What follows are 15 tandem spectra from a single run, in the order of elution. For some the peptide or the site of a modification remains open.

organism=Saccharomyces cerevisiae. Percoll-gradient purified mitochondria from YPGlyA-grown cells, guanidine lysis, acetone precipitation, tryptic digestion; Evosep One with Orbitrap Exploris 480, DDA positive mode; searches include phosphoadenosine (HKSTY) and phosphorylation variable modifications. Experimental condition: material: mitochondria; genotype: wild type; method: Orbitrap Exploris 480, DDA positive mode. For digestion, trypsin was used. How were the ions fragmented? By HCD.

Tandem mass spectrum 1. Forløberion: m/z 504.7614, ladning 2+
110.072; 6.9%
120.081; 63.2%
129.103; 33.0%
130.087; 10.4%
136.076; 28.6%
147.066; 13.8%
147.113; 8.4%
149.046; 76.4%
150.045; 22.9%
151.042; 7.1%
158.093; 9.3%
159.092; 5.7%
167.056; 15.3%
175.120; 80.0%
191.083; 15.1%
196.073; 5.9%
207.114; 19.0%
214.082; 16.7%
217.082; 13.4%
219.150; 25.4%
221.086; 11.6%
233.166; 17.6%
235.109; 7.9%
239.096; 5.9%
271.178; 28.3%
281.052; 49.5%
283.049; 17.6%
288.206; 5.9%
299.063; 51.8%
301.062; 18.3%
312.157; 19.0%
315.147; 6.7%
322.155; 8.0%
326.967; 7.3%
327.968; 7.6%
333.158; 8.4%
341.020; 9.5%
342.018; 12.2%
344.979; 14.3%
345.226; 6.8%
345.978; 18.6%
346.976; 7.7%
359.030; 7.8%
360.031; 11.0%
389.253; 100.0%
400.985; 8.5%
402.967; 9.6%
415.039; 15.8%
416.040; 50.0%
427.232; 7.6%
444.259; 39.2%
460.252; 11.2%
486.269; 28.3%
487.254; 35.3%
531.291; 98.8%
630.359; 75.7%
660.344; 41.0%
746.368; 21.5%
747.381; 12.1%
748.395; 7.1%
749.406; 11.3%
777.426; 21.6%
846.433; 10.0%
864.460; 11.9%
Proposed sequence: GSSFVSPATR [near certain]
Cleavages seen: 6 of 9; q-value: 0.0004; Neutral mass: 1007.508 Da
Annotated peaks: imm. F 120.081; y1-NH3+ 158.093; y1+ 175.120; b3-H2O+ 214.082; y4-NH3+ 427.232; y4+ 444.259; y5+ 531.291; y6+ 630.359; y7+ 777.426; y8+ 864.460

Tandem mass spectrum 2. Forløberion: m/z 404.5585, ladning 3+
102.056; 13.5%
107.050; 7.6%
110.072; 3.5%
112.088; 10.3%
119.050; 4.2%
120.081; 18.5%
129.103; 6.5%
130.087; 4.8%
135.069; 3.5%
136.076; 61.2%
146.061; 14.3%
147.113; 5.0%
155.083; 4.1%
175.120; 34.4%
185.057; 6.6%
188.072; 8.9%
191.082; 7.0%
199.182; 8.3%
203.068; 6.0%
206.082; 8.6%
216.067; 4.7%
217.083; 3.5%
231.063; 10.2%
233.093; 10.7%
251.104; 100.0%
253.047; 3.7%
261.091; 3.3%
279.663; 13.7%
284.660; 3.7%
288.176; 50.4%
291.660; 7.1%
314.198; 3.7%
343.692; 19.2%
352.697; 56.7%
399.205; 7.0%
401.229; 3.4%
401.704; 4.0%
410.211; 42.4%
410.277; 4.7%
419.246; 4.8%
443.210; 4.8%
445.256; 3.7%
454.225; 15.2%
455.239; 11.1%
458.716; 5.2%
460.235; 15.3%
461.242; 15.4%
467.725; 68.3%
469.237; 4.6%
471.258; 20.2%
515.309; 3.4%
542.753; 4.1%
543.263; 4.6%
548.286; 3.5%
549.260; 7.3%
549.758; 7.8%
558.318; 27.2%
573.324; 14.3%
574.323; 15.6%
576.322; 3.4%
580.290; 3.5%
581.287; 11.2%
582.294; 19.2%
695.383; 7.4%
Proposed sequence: KLDNPAIGPMR [very likely]
Cleavages seen: 5 of 10; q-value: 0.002; Neutral mass: 1210.654 Da
Annotated peaks: imm. R-NH3 112.088; y1+ 175.120; b5++ 284.660; y4-NH3+ 443.210; y4+ 460.235; b4+ 471.258; y5+ 573.324

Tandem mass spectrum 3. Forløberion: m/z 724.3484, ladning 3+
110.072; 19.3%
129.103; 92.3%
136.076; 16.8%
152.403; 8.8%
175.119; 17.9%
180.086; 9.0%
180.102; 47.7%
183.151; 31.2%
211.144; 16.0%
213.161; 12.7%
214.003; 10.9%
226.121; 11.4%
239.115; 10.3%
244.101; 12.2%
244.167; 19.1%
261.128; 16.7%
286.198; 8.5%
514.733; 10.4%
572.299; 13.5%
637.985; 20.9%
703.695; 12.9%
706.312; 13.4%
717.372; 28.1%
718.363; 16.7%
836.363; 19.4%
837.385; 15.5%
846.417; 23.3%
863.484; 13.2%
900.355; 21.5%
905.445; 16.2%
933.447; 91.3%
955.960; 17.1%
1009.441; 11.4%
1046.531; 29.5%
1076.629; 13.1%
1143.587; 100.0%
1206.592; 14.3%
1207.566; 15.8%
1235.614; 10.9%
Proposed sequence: LM[Oxidation]THDGNDKPLSENEIWR [near certain]
Cleavages seen: 9 of 17; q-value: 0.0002; Neutral mass: 2170.023 Da
Annotated peaks: imm. H 110.072; y1+ 175.119; internal PL-CO 183.151; internal PL 211.144; internal TH 239.115; b2+ 261.128; b9++ 514.733; y9++ 572.299; y5+ 717.372; b8-CH4SO+ 836.363; y6+ 846.417; b8+ 900.355; y15++ 905.445; y7+ 933.447; y16++ 955.960; y8+ 1046.531; y9+ 1143.587

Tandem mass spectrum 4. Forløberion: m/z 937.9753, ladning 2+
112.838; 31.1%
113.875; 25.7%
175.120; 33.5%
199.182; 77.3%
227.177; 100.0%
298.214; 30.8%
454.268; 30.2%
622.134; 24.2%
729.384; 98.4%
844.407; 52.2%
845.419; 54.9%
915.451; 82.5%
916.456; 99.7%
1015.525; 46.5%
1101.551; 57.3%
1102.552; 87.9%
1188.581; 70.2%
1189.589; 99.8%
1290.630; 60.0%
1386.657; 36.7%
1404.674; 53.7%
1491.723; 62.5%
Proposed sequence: LLASSNTSSVADAGHAFAR [very likely]
Cleavages seen: 8 of 18; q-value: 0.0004; Neutral mass: 1873.936 Da
Annotated peaks: y1+ 175.120; a2+ 199.182; b2+ 227.177; b3+ 298.214; b5-H2O+ 454.268; y7+ 729.384; y8+ 844.407; y9+ 915.451; y11+ 1101.551; y12+ 1188.581; y12+ 13C 1189.589; y14-NH3+ 1386.657

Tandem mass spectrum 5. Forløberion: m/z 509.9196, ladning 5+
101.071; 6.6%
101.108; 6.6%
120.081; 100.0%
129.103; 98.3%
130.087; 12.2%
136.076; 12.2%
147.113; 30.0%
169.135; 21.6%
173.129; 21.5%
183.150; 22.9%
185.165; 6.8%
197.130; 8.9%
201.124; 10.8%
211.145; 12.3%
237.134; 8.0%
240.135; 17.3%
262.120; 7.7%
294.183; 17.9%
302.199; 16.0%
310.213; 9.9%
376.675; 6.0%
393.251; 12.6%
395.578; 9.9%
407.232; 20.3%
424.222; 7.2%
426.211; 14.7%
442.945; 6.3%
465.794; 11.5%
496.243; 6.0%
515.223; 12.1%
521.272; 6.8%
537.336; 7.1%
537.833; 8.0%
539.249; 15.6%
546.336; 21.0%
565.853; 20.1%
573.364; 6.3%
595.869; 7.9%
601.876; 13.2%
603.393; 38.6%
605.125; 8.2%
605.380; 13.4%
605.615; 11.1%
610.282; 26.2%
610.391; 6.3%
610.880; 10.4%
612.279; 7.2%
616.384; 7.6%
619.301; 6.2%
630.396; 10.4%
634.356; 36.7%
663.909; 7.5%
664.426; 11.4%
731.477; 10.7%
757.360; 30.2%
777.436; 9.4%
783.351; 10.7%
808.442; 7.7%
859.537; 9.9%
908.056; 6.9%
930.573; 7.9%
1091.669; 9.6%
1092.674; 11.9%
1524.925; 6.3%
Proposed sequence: KPLIRPTIGKDPVSLAQKPIVFK [very likely]
Cleavages seen: 9 of 22; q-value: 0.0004; Neutral mass: 2544.562 Da
Annotated peaks: imm. Q 101.071; a1+ 101.108; imm. F 120.081; y1-H2O+ 129.103; y1-NH3+ 130.087; y1+ 147.113; y3++ 197.130; y2+ 294.183; y5++ 302.199; internal PIV 310.213; y3+ 393.251; y12+++ 442.945; y8++ 465.794; y10++ 565.853; b11-NH3++ 601.876; y5+ 603.393; b11++ 610.391; y12++ 663.909; y6+ 731.477; y7+ 859.537; b17++ 908.056; y8+ 930.573

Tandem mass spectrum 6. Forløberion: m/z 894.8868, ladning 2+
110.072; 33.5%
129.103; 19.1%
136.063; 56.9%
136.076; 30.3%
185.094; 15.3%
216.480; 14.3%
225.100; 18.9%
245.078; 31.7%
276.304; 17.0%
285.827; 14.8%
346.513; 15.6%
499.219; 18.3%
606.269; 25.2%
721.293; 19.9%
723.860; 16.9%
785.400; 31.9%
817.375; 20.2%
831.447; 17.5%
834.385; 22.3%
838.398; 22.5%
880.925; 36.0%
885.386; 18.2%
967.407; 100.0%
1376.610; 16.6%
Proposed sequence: EDIDTTFPQDQHDID [toss-up]
Neutral mass: 1787.759 Da
Annotated peaks: imm. H 110.072; b2+ 245.078; y4+ 499.219; internal PQDQHD 721.293; y8+ 967.407

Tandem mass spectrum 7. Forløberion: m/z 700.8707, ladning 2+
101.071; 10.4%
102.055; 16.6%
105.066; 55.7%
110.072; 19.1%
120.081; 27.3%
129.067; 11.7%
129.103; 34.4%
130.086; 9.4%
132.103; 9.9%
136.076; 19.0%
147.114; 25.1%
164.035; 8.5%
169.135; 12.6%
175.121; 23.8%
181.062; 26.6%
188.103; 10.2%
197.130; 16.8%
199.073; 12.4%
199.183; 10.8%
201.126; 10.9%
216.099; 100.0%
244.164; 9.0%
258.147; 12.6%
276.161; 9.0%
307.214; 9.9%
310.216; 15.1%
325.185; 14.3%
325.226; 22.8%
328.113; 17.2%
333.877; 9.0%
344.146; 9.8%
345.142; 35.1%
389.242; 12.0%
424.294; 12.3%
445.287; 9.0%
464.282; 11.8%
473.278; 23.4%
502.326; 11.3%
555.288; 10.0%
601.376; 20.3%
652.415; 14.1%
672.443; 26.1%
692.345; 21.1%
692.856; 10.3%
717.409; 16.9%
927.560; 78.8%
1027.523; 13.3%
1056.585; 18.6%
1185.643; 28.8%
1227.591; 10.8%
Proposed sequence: SQEEPLNTIIEK [near certain]
Cleavages seen: 6 of 11; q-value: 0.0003; Neutral mass: 1399.727 Da
Annotated peaks: imm. Q 101.071; imm. E 102.055; y1-H2O+ 129.103; y1-NH3+ 130.086; y1+ 147.114; a2+ 188.103; b2-NH3+ 199.073; b2+ 216.099; y2-H2O+ 258.147; b3-NH3+ 328.113; b3+ 345.142; y3+ 389.242; y8++ 464.282; y4+ 502.326; y8+ 927.560; y10+ 1185.643

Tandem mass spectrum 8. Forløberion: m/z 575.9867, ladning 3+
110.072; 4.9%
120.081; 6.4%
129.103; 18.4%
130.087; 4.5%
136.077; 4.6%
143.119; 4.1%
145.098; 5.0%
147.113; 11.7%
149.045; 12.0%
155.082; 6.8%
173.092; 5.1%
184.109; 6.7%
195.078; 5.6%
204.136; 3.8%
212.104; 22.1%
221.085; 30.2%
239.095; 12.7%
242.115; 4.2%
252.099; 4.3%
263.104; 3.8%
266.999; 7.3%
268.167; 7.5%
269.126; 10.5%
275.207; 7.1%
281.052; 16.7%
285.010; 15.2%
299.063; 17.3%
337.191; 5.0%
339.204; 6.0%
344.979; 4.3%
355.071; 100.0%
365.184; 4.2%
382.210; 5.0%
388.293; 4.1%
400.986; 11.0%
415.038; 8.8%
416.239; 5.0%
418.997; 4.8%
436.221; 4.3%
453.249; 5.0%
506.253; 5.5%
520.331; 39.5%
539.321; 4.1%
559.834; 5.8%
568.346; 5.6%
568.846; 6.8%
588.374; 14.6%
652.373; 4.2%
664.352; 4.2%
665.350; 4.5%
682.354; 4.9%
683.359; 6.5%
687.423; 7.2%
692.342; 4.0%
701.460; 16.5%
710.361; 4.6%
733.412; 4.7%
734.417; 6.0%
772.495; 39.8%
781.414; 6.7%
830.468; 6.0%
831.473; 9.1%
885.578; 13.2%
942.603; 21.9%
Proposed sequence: TGAHTTLITPSLTDIGK [very likely]
Cleavages seen: 5 of 16; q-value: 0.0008; Neutral mass: 1724.938 Da
Annotated peaks: imm. H 110.072; y1-H2O+ 129.103; y1-NH3+ 130.087; y1+ 147.113; y2+ 204.136; b3-H2O+ 212.104; b7-H2O+ 664.352; b7+ 682.354; y7+ 733.412; b16-H2O++ 781.414; y8+ 830.468

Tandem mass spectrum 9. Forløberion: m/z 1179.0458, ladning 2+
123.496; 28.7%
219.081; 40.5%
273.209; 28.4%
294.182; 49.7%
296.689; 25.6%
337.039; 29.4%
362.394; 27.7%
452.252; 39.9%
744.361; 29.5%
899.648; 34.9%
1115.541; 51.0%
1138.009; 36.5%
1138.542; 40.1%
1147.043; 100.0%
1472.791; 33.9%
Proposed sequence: M[Oxidation]AM[Oxidation]FDKEATINLESYESAFK [toss-up]
Neutral mass: 2356.077 Da
Annotated peaks: b2+ 219.081; y2+ 294.182; y4+ 452.252; y6+ 744.361; p-CH4SO++ 1147.043

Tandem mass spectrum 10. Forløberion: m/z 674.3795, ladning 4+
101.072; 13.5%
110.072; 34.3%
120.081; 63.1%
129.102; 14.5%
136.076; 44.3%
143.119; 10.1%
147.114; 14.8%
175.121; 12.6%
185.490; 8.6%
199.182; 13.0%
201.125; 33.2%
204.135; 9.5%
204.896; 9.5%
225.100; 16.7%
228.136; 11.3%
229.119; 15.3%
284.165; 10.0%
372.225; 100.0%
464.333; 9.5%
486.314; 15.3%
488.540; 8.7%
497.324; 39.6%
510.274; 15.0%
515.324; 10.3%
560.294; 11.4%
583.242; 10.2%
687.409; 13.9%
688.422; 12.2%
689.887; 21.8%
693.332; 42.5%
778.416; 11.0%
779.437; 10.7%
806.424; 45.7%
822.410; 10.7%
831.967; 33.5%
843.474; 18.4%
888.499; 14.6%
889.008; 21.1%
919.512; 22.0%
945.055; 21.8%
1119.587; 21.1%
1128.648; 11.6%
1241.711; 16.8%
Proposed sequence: SHLGGSPGILINAVHLQNEFIPRPK [very likely]
Cleavages seen: 9 of 24; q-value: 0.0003; Neutral mass: 2693.489 Da
Annotated peaks: imm. Q 101.072; imm. H 110.072; imm. F 120.081; y1-H2O+ 129.102; y1+ 147.114; b2+ 225.100; internal IN 228.136; y4+ 497.324; y11++ 689.887; b8+ 693.332; b9+ 806.424; y14++ 831.967; y15++ 888.499; y15++ 13C 889.008; b10+ 919.512; y16++ 945.055; y10+ 1241.711

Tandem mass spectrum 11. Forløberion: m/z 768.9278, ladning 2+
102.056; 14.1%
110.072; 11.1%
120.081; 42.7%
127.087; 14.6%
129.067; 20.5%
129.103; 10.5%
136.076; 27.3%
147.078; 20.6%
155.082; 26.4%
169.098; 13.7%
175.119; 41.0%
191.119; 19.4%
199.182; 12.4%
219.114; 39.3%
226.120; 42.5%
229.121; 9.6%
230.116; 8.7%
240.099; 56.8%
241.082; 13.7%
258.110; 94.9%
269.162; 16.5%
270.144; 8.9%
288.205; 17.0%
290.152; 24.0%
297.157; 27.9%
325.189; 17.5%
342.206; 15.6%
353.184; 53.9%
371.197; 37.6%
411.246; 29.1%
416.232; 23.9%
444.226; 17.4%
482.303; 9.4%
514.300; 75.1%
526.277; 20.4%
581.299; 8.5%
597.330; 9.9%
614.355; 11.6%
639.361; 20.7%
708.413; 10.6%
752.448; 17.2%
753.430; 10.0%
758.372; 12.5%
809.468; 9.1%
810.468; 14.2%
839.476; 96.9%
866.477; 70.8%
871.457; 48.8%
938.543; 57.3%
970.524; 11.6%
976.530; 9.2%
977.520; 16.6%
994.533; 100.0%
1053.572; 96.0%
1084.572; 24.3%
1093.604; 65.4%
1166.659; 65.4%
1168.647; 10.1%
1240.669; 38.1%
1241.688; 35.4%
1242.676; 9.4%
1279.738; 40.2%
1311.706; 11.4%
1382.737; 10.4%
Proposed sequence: EQLLDVSLLDVHR [near certain]
Cleavages seen: 10 of 12; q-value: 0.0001; Neutral mass: 1535.841 Da
Annotated peaks: a1+ 102.056; imm. H 110.072; y1+ 175.119; internal LD 229.121; a2+ 230.116; b2-H2O+ 240.099; b2-NH3+ 241.082; b2+ 258.110; internal LLD 342.206; b3-H2O+ 353.184; b3+ 371.197; y3+ 411.246; y4+ 526.277; b5-H2O+ 581.299; y5+ 639.361; y6+ 752.448; y7+ 839.476; y8+ 938.543; b9-NH3+ 994.533; y9+ 1053.572; y10+ 1166.659; y11+ 1279.738
Further peaks fit a co-eluting peptide: GPAAFVQGTTATIFR, charge 2, m/z 768.92; its peaks: b2+ 155.082; b3+ 226.120; b4+ 297.157; b5+ 444.226; y8+ 866.477; y10+ 1093.604; y11+ 1240.669; y12+ 1311.706

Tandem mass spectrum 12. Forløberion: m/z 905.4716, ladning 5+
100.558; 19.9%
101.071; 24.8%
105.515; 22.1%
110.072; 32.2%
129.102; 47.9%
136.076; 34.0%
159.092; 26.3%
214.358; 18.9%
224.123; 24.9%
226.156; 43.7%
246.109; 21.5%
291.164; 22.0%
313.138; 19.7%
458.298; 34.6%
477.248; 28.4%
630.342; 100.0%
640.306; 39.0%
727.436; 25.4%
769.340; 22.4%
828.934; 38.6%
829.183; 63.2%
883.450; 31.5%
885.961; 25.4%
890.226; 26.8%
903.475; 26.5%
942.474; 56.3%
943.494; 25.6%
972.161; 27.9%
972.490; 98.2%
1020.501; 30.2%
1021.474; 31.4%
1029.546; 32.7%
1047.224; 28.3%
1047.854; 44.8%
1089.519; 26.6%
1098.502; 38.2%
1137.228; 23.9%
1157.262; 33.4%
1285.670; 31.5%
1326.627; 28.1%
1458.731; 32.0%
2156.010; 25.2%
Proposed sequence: RITQMPSQITEVPKPDIILVSHNHPDHLDLESLEYWSGK [very likely]
Cleavages seen: 10 of 38; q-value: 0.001; Neutral mass: 4522.322 Da
Annotated peaks: imm. Q 101.071; imm. H 110.072; y1-H2O+ 129.102; imm. Y 136.076; imm. W 159.092; y3+ 291.164; y4+ 477.248; b5+ 630.342; y5+ 640.306; y6+ 769.340; b8+ 942.474; y25+++ 972.161; y9+ 1098.502; b11+ 1285.670; y11+ 1326.627

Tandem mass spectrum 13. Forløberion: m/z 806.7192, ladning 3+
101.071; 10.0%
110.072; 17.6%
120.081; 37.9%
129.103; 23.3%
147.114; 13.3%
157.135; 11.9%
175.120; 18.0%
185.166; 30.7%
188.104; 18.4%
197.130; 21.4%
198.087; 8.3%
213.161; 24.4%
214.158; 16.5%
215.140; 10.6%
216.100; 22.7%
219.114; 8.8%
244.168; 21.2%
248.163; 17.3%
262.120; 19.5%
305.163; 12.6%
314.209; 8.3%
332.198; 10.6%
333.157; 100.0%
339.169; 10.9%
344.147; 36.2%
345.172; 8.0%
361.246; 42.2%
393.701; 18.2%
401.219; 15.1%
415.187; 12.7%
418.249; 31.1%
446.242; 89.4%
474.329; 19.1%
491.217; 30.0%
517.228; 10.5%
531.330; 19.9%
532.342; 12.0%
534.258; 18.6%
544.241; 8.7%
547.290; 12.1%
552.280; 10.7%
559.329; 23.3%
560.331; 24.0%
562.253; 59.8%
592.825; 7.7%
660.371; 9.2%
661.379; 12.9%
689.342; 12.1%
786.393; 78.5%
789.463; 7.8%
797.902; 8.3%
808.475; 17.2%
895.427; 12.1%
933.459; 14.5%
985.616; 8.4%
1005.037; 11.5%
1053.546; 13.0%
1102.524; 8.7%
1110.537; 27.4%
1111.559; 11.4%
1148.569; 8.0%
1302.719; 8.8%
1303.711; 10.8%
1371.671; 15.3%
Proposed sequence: NTMGLIHNLEM[Oxidation]NTFPHFTER [likely]; else NTM[Oxidation]GLIHNLEMNTFPHFTER [long shot]
Neutral mass: 2417.136 Da
Annotated peaks, assuming the first: imm. H 110.072; imm. F 120.081; y1+ 175.120; a2+ 188.104; b2-H2O+ 198.087; b2+ 216.100; y5++ 345.172; y6++ 393.701; y4-H2O+ 534.258; y4+ 552.280; y5+ 689.342; y6+ 786.393; y7+ 933.459; y9+ 1148.569

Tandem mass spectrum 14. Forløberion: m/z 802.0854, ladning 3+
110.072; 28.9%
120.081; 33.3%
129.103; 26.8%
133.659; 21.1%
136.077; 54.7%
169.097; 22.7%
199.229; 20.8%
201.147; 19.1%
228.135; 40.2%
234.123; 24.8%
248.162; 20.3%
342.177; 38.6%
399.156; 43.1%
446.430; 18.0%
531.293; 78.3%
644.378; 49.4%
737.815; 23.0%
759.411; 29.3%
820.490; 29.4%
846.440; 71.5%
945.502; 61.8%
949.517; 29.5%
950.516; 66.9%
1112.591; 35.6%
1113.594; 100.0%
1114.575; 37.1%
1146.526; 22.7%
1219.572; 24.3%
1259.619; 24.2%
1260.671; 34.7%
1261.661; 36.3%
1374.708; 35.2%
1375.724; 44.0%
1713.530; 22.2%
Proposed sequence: SSLVNSLTNDDISIVSDIPGTTR [very likely]
Cleavages seen: 7 of 22; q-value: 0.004; Neutral mass: 2403.234 Da
Annotated peaks: y5+ 531.293; y6+ 644.378; y7+ 759.411; y8+ 846.440; y9+ 945.502; b11+ 1146.526; b12+ 1259.619

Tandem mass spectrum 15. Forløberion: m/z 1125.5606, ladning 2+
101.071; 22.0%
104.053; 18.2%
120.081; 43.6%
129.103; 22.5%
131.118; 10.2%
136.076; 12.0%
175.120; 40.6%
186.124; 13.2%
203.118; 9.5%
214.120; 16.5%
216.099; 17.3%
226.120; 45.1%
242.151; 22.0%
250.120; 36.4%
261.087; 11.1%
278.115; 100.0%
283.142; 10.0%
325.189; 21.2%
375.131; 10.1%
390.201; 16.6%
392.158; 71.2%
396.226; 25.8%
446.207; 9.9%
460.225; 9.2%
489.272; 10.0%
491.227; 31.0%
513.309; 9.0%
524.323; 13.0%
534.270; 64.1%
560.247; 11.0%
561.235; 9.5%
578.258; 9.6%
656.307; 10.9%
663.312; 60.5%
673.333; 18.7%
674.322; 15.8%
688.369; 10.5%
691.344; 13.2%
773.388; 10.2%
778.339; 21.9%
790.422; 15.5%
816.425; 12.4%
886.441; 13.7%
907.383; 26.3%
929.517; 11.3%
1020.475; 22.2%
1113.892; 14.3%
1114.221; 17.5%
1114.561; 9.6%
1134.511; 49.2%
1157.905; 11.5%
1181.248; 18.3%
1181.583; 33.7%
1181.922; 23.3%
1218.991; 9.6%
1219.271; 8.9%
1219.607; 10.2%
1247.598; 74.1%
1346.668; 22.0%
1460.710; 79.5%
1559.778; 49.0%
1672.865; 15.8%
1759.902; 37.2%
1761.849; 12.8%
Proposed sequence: NYNVSLVNVLNLEDEPFDR [near certain]
Cleavages seen: 15 of 18; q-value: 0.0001; Neutral mass: 2249.107 Da
Annotated peaks: imm. F 120.081; imm. Y 136.076; y1+ 175.120; internal NV-CO 186.124; internal NV 214.120; a2+ 250.120; b2-NH3+ 261.087; b2+ 278.115; b3-NH3+ 375.131; b3+ 392.158; b4+ 491.227; y4+ 534.270; b5-H2O+ 560.247; b5-NH3+ 561.235; b5+ 578.258; y5+ 663.312; b6-H2O+ 673.333; b6-NH3+ 674.322; b6+ 691.344; b7-NH3+ 773.388; y6+ 778.339; b8-H2O+ 886.441; y7+ 907.383; y8+ 1020.475; y9+ 1134.511; y10+ 1247.598; y11+ 1346.668; y12+ 1460.710; y13+ 1559.778; y14+ 1672.865; y15+ 1759.902